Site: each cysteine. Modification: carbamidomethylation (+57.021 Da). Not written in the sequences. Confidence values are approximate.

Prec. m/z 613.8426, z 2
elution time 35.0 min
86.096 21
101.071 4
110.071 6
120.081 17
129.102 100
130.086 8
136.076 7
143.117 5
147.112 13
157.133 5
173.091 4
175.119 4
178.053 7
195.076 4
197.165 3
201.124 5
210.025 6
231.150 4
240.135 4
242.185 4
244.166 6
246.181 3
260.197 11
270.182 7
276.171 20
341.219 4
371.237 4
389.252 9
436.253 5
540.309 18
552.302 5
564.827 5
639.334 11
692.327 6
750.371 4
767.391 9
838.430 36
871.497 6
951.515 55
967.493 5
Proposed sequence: FKLAQSYELK - 99%
PTMs: none | Chemical formula: C58H91N13O16 | Calculated monoisotopic mass: 1225.6707 Da | Error: -0.0 ppm | Matched intensity: 69% | Bonds covered: 8 of 9 | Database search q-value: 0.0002 | Taxon: Mus musculus | Order not fixed by the main ion series: Y7-E8
Ion assignments:
ion	m/z
imm L/I	86.096
imm Q	101.071
imm F	120.081
y1-18	129.102
y1-17	130.086
imm Y	136.076
y1	147.112
y2-18	242.185
y2	260.197
b2	276.171
b3	389.252
y9^2	540.309
y4	552.302
y5	639.334
y6-17	750.371
y6	767.391
y8	951.515
b8	967.493

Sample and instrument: Material from Mus musculus was analysed. Protein digestion was performed with trypsin. The instrument was Orbitrap Eclipse, and the fragmentation method was HCD.